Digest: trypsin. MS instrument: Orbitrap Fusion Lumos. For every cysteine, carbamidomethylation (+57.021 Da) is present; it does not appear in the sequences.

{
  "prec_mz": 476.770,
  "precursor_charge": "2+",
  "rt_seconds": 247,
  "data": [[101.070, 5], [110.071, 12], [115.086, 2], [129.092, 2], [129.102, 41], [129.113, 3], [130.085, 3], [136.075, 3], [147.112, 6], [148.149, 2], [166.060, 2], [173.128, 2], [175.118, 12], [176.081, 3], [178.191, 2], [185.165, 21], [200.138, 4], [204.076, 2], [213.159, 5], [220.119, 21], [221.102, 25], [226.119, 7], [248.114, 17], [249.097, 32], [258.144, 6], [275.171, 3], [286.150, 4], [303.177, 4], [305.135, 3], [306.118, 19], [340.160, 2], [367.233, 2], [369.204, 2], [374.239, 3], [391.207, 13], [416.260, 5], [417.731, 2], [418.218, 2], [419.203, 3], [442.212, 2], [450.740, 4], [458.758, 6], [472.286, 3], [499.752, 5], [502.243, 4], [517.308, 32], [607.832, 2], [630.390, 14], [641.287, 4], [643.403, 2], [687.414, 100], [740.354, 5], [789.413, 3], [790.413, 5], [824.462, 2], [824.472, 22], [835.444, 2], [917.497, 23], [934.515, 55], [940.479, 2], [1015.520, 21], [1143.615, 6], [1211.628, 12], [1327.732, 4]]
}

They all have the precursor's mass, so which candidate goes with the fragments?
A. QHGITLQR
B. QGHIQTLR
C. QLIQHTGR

QHGITLQR, choice A. How many b and y ions does each candidate match? 7 for A, 4 for B and 2 for C.

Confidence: confident, 99%
Explained peaks: a1 101.070; H immonium 110.071; R immonium 129.113; y1 175.118; b2-18 248.114; b2-17 249.097; y2-17 286.150; y2 303.177; b3-18 305.135; b3-17 306.118; y3 416.260; b4-18 418.218; b4-17 419.203; y4 517.308; y5 630.390; y6 687.414; y7 824.472